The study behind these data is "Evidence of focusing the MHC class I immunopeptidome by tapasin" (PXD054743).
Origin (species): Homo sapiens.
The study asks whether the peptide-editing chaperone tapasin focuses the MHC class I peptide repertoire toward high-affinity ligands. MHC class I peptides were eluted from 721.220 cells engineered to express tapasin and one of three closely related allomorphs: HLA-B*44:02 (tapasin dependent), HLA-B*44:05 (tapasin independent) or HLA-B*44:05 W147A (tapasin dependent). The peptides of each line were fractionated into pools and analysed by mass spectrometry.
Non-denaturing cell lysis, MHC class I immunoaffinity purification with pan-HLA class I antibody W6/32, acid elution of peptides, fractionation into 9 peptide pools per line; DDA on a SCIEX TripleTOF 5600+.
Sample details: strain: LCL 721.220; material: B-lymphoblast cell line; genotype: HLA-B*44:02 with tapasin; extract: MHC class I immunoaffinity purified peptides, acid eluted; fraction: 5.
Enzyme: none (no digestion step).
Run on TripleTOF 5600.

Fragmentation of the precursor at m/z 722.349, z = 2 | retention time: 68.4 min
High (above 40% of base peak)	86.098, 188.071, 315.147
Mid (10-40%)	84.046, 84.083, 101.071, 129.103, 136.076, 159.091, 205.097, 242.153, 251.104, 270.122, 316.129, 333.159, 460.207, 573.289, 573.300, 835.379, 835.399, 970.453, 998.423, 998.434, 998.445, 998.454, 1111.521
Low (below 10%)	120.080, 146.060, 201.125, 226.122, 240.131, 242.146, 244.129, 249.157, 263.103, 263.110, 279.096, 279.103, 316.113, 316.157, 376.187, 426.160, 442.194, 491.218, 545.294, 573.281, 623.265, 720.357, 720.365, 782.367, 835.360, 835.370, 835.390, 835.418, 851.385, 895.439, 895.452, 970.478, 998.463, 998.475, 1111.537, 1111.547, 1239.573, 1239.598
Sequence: SEKDIFDYIQW (0.99)
Mods: none
Formula: C68H94N14O21
Monoisotopic mass: 1442.6718 Da
Backbone bonds with an ion: 7 of 10
Protein match: DNA polymerase beta (POLB, P06746)
Position in protein: 315-325
Taxon: Homo sapiens
Precursor neutral mass: 1442.683 Da
Fragment ions: 315.147 (y2-H2O), 86.098 (Imm-L/I), 205.097 (y1), 316.129 (y2-NH3), 460.207 (b4), 136.076 (Imm-Y), 333.159 (y2), 998.445 (b8), 573.289 (b5), 835.379 (b7), 970.453 (a8), 101.071 (Imm-Q), 84.046 (Imm-E-H2O), 159.091 (Imm-W), 491.218 (b8-NH3^2), 720.357 (b6), 120.080 (Imm-F), 442.194 (b4-H2O), 1239.598 (b10), 1111.537 (b9), 545.294 (a5), 376.187 (int. DIF)